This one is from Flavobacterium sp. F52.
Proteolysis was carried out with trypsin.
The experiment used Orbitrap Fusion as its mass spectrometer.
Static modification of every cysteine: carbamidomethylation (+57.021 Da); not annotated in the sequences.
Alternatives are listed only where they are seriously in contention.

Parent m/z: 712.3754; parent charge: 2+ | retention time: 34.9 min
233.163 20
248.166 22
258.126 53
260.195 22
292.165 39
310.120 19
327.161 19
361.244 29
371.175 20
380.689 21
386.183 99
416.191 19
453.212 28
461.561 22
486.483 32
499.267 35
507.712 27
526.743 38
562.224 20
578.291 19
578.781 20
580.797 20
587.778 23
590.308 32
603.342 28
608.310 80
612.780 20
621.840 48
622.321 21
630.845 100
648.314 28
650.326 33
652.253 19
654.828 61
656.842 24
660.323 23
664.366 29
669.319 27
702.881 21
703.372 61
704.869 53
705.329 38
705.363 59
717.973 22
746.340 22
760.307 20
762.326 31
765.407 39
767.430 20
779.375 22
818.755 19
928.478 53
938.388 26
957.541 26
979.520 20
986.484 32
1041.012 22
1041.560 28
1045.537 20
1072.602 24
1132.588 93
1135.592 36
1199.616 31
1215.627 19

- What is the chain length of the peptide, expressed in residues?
  Length: 11 residues.

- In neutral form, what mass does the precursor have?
  1422.736 Da, where the mass equals 2 times (m/z − 1.00728).

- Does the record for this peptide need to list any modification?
  No modifications to list.

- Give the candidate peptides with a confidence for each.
  1. YKSDEWELIIK - 99%

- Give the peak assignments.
  260.20 [y2]; 292.17 [b2]; 621.84 [y10-H2O^2+]; 630.85 [y10^2+]; 703.37 [parent-H2O^2+]; 938.39 [b7]; 1132.59 [y9]

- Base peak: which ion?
  At m/z 630.845 the ion is y10^2+, which denotes the last 10 residues (KSDEWELIIK), charge 2+.